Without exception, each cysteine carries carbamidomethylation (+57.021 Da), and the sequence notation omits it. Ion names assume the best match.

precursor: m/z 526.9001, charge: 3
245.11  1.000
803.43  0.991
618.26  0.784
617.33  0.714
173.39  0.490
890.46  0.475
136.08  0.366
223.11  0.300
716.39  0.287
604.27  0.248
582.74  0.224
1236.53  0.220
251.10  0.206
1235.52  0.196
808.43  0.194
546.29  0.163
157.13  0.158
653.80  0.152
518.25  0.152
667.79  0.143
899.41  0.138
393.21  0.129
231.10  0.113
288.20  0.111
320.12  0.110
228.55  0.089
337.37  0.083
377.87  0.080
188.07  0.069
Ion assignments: 245.11: y2, 231.10: b2, 582.74: b11++, 1235.52: b12, 618.26: b12++, 667.79: b13++
Ranking:
1. TEEDGMHHLGGAVPE, probability 0.85
2. another sequence or form, probability 0.15
Molecular formula: C65H99N19O25S
Calculated monoisotopic mass: 1577.6780 Da
Error: +0.3 ppm
Measured neutral mass: 1577.678 Da
Order not shown by the fragments: T1-E2, E3-G11, P14-E15

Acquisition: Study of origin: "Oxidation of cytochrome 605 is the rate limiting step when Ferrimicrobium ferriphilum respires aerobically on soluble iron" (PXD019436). In terms of species, the sample is from Ferrimicrobium acidiphilum DSM 19497. The study asks which respiratory proteins let the acidophilic actinobacterium Ferrimicrobium acidiphilum oxidise extracellular ferrous iron, combining in situ absorbance kinetics on intact cells with genomic and proteomic analysis. For the proteome, a single cell pellet was digested and fractionated offline into 12 fractions, each analysed by LC-MS/MS. Sample details: run type: fraction series; strain: DSM 19497; material: cells; fraction: basic reverse phase fraction 03. Protein cleavage by trypsin. Mass spectrometer: Orbitrap Fusion. Fragmentation method: HCD.